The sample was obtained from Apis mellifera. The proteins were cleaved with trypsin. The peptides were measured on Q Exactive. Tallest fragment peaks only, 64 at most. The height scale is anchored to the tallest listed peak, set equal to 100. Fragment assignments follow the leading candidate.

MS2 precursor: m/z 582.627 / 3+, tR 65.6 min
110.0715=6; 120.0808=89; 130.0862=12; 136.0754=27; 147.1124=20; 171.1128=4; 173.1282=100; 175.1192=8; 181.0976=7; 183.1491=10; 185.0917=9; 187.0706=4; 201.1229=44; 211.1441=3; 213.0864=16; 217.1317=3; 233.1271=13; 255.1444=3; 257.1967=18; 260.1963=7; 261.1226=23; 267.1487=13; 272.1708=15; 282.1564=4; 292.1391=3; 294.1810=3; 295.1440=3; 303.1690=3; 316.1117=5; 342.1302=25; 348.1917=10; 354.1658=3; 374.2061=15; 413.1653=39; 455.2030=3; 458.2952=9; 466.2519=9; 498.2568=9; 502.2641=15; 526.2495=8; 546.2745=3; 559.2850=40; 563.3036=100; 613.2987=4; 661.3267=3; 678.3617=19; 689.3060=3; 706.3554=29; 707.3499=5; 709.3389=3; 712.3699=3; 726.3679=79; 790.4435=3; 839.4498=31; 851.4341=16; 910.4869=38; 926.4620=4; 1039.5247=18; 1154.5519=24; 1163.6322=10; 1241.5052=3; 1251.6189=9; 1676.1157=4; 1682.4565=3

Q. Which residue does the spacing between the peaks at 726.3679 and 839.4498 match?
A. Peak-to-peak difference 113.0819; matches leucine or isoleucine (L/I), residue mass 113.0841.

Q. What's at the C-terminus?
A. R (arginine).

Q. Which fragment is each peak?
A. 175.1192 = y(1), 272.1708 = y(2), 466.2519 = y(4), 563.3036 = y(5), 282.1564 = y(5)++, 726.3679 = y(6), 839.4498 = y(7), 910.4869 = y(8), 1039.5247 = y(9), 1154.5519 = y(10), 1251.6189 = y(11), 201.1229 = b(2), 348.1917 = b(3), 255.1444 = y(2)-NH3, 546.2745 = y(5)-NH3, 709.3389 = y(6)-NH3, 173.1282 = a(2), 185.0917 = int PD-CO, 213.0864 = int PD, 233.1271 = int YP-CO, 261.1226 = int YP, 267.1487 = int FF-CO, 292.1391 = int PGH, 295.1440 = int FF, 316.1117 = int DEA, 342.1302 = int PDE, 374.2061 = int IYP, 413.1653 = int PDEA, 455.2030 = int YPGH, 526.2495 = int PDEAI, 110.0715 = imm. H, 120.0808 = imm. F, 136.0754 = imm. Y

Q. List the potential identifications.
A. SLFFPDEAIYPGHPR
Assignment confidence: very high

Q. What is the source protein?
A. Glutamate--cysteine ligase (LOC100578132, A0A7M7MPR9), residues 171 to 185.

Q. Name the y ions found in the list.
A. y1, y2, y4, y5, y6, y7, y8, y9, y10 and y11.

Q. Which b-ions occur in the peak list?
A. b2 and b3.

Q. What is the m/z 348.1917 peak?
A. The peak at m/z 348.1917 comes from b(3), that is, the first 3 residues (SLF), charge 1+.